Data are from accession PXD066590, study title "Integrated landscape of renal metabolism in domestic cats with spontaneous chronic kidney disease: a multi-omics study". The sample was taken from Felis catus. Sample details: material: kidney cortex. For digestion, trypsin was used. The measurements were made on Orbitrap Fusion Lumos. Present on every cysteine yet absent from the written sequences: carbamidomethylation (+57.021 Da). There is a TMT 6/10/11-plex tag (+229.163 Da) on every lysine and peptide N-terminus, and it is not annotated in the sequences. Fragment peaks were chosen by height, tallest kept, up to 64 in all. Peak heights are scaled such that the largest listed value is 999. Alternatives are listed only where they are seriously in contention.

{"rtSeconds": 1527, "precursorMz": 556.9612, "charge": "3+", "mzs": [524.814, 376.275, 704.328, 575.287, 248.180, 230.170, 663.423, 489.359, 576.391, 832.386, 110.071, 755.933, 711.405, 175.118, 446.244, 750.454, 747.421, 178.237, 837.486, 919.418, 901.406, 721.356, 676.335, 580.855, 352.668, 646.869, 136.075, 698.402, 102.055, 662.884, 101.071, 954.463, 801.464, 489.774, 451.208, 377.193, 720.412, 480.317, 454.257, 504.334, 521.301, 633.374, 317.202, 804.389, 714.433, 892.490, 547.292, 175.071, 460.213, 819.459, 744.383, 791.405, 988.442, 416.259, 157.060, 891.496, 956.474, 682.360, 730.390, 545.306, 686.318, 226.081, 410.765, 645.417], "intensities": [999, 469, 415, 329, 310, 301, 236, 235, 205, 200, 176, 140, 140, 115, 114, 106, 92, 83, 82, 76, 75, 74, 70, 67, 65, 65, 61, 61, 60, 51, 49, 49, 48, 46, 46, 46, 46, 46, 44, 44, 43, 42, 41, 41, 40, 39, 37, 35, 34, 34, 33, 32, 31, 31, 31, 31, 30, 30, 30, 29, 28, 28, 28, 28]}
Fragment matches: y1 +K 376.275 | y2 +L 489.359 | y3 +S 576.391 | y4 +S 663.423 | y5 +S 750.454 | y6 +S 837.486 | b1 +S 317.202 | b2 +E 446.244 | b3 +E 575.287 | b4 +E 704.328 | b5 +Q 832.386 | b6 +S 919.418 | y4-H2O 645.417 | b4-H2O 686.318 | b6-H2O 901.406 | b7-H2O 988.442 | a3 547.292 | a4 676.335 | a5 804.389 | SS-H2O internal 157.060 | SS internal 175.071 | imm(Q) 101.071 | imm(E) 102.055 | whole tag 230.170
Likeliest peptide: SEEEQSSSSLK
Match confidence: 0.99
Other contenders: none found
Modified residues: only the fixed ones | Chemical formula: C63[13C]8H119N15[15N]2O28 | Matched intensity: 49% | Cleavages seen: 10 of 10 | Taxon: Felis catus